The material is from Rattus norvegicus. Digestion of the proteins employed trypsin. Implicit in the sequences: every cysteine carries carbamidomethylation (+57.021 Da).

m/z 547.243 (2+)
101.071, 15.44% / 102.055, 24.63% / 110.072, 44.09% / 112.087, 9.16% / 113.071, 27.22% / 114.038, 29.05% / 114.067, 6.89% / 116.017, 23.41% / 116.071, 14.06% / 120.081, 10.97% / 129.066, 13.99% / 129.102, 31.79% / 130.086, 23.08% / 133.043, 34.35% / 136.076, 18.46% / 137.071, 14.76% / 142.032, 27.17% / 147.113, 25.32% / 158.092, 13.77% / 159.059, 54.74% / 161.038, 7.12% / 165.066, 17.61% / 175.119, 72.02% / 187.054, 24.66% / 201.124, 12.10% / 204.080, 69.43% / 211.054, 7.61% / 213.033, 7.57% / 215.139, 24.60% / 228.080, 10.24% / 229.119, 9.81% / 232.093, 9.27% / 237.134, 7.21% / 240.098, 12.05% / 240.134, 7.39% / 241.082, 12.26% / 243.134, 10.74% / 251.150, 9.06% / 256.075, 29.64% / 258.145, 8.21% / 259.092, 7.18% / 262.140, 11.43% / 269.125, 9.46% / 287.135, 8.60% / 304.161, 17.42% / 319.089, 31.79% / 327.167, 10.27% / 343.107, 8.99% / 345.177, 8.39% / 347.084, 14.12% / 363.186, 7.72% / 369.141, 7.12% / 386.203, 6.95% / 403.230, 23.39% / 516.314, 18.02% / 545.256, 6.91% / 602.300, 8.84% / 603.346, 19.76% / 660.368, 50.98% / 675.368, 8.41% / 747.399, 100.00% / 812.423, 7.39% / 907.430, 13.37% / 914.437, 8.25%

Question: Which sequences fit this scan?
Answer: (+26.02)-CCSGSLVER (0.90)

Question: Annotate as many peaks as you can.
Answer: imm. E (102.06) | imm. R-NH3 (112.09) | imm. C(cam) (133.04) | y1-NH3 (158.09) | a1 (159.06) | y1 (175.12) | b1 (187.05) | int SGS (232.09) | int GSL-H2O (240.13) | int GSL (258.15) | y2-NH3 (287.14) | y2 (304.16) | a2 (319.09) | int SGSL (345.18) | b2 (347.08) | y3-NH3 (386.20) | y3 (403.23) | y4 (516.31) | y5 (603.35) | y6 (660.37) | y7 (747.40) | y8 (907.43)

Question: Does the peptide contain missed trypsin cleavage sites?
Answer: There are none.

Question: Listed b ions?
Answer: b1 and b2.

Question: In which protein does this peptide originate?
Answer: Albumin (Alb, P02770), residues 500 to 508.

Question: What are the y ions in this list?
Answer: y1, y2, y3, y4, y5, y6, y7 and y8.